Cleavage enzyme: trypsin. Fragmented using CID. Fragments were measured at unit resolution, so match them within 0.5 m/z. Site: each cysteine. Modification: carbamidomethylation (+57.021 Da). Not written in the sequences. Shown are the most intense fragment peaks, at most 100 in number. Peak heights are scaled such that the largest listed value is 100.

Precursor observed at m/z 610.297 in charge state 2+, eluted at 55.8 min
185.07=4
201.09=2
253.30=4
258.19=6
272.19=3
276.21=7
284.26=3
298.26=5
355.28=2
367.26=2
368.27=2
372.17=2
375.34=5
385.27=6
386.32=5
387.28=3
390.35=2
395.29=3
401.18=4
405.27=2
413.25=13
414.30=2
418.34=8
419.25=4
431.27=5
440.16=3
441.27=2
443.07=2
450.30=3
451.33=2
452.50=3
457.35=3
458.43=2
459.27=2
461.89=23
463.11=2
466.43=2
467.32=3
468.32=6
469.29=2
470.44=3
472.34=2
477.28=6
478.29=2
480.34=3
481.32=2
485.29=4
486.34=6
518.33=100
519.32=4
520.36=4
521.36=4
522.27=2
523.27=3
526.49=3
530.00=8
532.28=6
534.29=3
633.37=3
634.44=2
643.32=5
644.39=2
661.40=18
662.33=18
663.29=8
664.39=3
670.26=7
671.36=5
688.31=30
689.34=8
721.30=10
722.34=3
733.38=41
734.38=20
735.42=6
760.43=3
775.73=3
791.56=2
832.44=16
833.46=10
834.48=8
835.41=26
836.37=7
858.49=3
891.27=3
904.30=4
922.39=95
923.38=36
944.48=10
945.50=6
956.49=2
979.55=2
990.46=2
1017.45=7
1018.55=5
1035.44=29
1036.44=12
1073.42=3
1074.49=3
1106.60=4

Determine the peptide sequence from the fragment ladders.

The precursor sits at m/z 610.297 with charge 2+, so the neutral mass is 1218.579 Da.

y ladder as read from the C-terminus, with water plus a proton (19.018) as the base:
y2 276.21: +257.19 = tentatively A + W, or C(+57.02) + P, or E + K/Q, or R + T, order unknown
y3 405.27: +129.06 = E
y ion 688.31: +283.04 = tentatively P + W, order unknown
y ion 835.41: +147.10 = perhaps F, or M(+15.99)
y ion 922.39: +86.98 = S
y ion 1035.44: +113.05 = L/I
y ion 1106.60: +71.16 = A
MH+ - last y ion: 112.99 = L/I

Beginning at a proton (1.007), read the b ions from the N-terminus:
b2 185.07: +184.06 = tentatively A + L/I, or P + S, order unknown
b3 298.26: +113.19 = L/I
b4 385.27: +87.01 = S
b5 532.28: +147.01 = perhaps F, or M(+15.99)
b6 661.40: +129.12 = E
b ion 944.48: +283.08 = tentatively P + W, order unknown
b ion 1073.42: +128.94 = E
From the final b ion to the whole peptide (MH+ minus water): 128.16 = K/Q

The complement of y 405.27 lies 153.92 from b 661.40: tentatively G + P, order unknown

Sequence with mass gaps: LALS[147.01]E[153.92]EE(K/Q). Leu and Ile weigh the same, so both are written L.

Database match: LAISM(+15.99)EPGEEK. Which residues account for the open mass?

M(+15.99) accounts for the 147.01 gap (calc. 147.035).
PG accounts for the 153.92 gap (calc. 154.074).
Peptide mass: 1218.580 Da (calculated).

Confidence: confident
Annotation:
185.07  b2
258.19  y2-18
276.21  y2
298.26  b3
367.26  b4-18
385.27  b4
405.27  y3
418.34  y7(2+)
461.89  y8(2+)
518.33  y9(2+)
532.28  b5
643.32  b6-18
644.39  b6-18+i
661.40  b6
688.31  y6
689.34  y6+i
835.41  y7
836.37  y7+i
922.39  y8
923.38  y8+i
944.48  b9
945.50  b9+i
1017.45  y9-18
1035.44  y9
1036.44  y9+i
1073.42  b10
1074.49  b10+i
1106.60  y10